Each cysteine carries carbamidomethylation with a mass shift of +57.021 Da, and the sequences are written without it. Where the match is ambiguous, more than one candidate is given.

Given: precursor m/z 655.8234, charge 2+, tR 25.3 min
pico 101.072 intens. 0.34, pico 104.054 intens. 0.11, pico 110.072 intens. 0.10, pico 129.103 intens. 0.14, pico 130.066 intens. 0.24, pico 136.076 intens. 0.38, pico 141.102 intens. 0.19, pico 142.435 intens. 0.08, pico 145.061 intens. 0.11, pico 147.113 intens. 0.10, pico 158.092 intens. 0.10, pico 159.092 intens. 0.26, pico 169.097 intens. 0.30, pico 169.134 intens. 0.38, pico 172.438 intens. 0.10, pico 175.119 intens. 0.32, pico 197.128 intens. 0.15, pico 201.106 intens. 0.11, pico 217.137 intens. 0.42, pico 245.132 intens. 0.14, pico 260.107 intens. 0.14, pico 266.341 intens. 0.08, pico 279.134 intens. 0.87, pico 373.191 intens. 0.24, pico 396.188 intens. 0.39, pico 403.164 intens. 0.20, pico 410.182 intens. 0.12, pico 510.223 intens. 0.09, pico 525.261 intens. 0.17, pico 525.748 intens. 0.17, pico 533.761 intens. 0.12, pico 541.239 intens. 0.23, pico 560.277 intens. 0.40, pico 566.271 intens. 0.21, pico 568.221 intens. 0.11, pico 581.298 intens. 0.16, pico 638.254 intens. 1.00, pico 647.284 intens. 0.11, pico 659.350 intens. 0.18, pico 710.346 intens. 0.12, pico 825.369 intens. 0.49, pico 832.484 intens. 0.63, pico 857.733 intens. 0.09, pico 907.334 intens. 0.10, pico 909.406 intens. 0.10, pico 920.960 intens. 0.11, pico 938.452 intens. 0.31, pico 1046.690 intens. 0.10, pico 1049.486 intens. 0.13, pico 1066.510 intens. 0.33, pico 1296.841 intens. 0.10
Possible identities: {"LMQIDEYKDR": 0.99}
Precursor mass error: -1.1 ppm
Cleavages seen: 6 of 9
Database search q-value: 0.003
Explained peaks: y1 = 175.119; y4 = 581.298; y5 = 710.346; y6 = 825.369; y7 = 938.452; y8 = 1066.510; y8^2 = 533.761; b2 = 245.132; b3 = 373.191; y1-NH3 = 158.092; y8-NH3 = 1049.486; a2 = 217.137; imm Q = 101.072; imm M = 104.054; imm Y = 136.076

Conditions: Proteins were proteolysed with trypsin. Instrument: Q Exactive HF (fragmentation by HCD).